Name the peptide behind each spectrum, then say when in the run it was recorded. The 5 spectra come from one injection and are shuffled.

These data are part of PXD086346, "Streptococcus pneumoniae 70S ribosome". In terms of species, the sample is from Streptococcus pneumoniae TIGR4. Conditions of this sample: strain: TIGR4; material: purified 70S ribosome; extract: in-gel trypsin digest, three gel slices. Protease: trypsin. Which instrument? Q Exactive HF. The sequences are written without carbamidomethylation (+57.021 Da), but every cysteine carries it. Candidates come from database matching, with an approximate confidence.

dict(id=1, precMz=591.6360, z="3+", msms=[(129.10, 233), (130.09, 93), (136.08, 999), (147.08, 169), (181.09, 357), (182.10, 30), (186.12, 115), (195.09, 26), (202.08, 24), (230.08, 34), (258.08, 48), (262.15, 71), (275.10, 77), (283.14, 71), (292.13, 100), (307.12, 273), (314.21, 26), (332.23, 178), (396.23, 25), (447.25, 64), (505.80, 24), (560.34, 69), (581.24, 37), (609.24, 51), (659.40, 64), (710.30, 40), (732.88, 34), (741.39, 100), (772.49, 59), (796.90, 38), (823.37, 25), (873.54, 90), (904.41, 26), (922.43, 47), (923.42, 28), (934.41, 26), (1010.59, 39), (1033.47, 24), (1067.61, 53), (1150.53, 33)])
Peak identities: y1-H2O (129.10) | Imm-Y (136.08) | GK internal (186.12) | GH internal (195.09) | DN internal (230.08) | b2-NH3 (275.10) | b2 (292.13) | TIV internal (314.21) | y3 (332.23) | y4 (447.25) | y9++ (505.80) | y5 (560.34) | y6 (659.40) | y15-NH3++ (732.88) | y15++ (741.39) | y7 (772.49) | y16-NH3++ (796.90) | y8 (873.54) | y9 (1010.59) | y10 (1067.61)
Candidate: YQGGDNAGHTIVIDGKK (confidence 99%)
Eluted at 40.3 min

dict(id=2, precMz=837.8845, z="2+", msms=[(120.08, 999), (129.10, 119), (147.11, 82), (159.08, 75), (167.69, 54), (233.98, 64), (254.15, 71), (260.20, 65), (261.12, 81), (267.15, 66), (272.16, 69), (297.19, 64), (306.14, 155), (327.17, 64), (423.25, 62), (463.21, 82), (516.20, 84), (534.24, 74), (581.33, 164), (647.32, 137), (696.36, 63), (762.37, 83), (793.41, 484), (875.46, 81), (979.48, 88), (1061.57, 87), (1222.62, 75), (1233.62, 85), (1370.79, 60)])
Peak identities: Imm-F (120.08) | y1-H2O (129.10) | y1 (147.11) | b2 (159.08) | y2 (260.20) | b3 (306.14) | y3 (423.25) | y5 (581.33) | y6 (696.36) | y7 (793.41) | y9 (979.48)
Candidate: TGFFDQADPDGTYLK (confidence 99%)
Eluted at 65.9 min

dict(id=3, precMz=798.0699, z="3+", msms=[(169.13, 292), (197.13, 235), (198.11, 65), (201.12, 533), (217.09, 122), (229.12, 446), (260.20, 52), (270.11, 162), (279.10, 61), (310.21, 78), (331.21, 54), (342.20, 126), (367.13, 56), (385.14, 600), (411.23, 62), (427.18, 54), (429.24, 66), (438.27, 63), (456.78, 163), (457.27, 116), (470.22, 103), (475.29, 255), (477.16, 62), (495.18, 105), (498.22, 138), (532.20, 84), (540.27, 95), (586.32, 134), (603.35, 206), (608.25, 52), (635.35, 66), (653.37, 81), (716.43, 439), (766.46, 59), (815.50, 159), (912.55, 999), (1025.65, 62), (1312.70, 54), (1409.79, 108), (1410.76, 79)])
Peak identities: PV-CO internal (169.13) | PV internal (197.13) | a2 (201.12) | b2 (229.12) | y2 (260.20) | PGD internal (270.11) | LPV internal (310.21) | b3 (342.20) | PGDD internal (385.14) | b4-H2O (411.23) | b4 (429.24) | PVIQ internal (438.27) | y9++ (456.78) | y5-H2O (457.27) | y5 (475.29) | SEYD internal (495.18) | PGDDL internal (498.22) | b5-H2O (540.27) | y6-NH3 (586.32) | y6 (603.35) | y7 (716.43) | y8 (815.50) | y9 (912.55) | y10 (1025.65) | y13 (1312.70) | y14 (1409.79)
Candidate: DLLSEYDFPGDDLPVIQGSALK (confidence 99%)
Eluted at 87.8 min

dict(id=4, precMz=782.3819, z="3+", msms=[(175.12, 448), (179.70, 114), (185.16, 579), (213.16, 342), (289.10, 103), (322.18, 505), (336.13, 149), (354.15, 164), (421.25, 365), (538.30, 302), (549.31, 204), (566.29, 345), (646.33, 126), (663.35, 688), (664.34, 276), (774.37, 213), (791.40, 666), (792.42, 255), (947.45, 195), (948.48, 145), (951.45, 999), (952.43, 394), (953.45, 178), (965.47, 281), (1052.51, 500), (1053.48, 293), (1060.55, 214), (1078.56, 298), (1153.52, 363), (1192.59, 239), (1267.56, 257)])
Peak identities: y1 (175.12) | a2 (185.16) | b2 (213.16) | y2 (322.18) | y3 (421.25) | a5 (538.30) | y4 (549.31) | b5 (566.29) | y5-NH3 (646.33) | b6 (663.35) | y6-NH3 (774.37) | b9-H2O (947.45) | y7 (951.45) | b9 (965.47) | y8 (1052.51) | b10-H2O (1060.55) | b10 (1078.56) | y9 (1153.52) | b11 (1192.59) | y10 (1267.56)
Candidate: IVESHPNTSLNTTCQNQVFR (confidence 99%)
Eluted at 51.7 min

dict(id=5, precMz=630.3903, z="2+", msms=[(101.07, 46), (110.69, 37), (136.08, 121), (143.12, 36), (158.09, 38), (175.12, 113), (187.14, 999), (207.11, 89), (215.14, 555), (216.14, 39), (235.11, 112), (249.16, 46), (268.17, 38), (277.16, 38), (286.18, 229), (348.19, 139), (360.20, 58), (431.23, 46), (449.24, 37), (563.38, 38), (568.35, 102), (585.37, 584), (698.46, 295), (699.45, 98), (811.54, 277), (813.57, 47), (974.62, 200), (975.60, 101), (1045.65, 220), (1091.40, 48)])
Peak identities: Imm-Y (136.08) | y1-NH3 (158.09) | y1 (175.12) | a2 (187.14) | AY-CO internal (207.11) | b2 (215.14) | AY internal (235.11) | YL-CO internal (249.16) | b3-H2O (268.17) | YL internal (277.16) | b3 (286.18) | LAY internal (348.19) | b4-H2O (431.23) | b4 (449.24) | y5-NH3 (568.35) | y5 (585.37) | y6 (698.46) | y7 (811.54) | y9 (1045.65)
Candidate: TLAYLLPSLLR (confidence 99%)
Eluted at 89.5 min